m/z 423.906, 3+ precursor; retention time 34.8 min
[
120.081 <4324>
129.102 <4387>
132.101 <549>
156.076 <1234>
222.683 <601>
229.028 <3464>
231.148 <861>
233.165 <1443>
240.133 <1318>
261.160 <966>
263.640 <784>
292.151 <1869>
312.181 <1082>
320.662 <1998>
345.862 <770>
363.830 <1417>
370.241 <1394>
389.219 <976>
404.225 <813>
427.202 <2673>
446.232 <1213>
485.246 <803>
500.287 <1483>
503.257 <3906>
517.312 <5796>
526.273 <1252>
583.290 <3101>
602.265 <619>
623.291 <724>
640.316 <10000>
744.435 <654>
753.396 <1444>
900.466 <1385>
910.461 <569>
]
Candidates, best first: {"KQLFLGGVDRH": "99%"}
PTMs: none | Share of listed intensity explained: 70% | Backbone bonds with an ion: 8 of 10 | From protein: ADP/ATP translocase 1 (SLC25A4, P12235) | Organism: Homo sapiens | Neutral mass: 1268.696 Da | Order taken from the database: K1-L3
Fragment matches:
[
120.081 <4324> [b2-H2O(2+)]
129.102 <4387> [?]
132.101 <549> [?]
156.076 <1234> [y1]
222.683 <601> [?]
229.028 <3464> [?]
231.148 <861> [?]
233.165 <1443> [internal-LF-CO]
240.133 <1318> [b2-NH3]
261.160 <966> [internal-LF]
263.640 <784> [y4(2+)]
292.151 <1869> [y5(2+)]
312.181 <1082> [y2]
320.662 <1998> [y6(2+)]
345.862 <770> [?]
363.830 <1417> [?]
370.241 <1394> [b3]
389.219 <976> [internal-QLF]
404.225 <813> [?]
427.202 <2673> [y3]
446.232 <1213> [?]
485.246 <803> [?]
500.287 <1483> [b4-NH3]
503.257 <3906> [?]
517.312 <5796> [b4]
526.273 <1252> [y4]
583.290 <3101> [y5]
602.265 <619> [?]
623.291 <724> [y6-NH3]
640.316 <10000> [y6]
744.435 <654> [b7]
753.396 <1444> [y7]
900.466 <1385> [y8]
910.461 <569> [?]
]

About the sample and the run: The specimen is from Homo sapiens. Conditions of this sample: material: frontal cortex; clinical group: Alzheimer's disease. Digestion protease: Lys-N. How were the spectra acquired? On Orbitrap Eclipse, using HCD.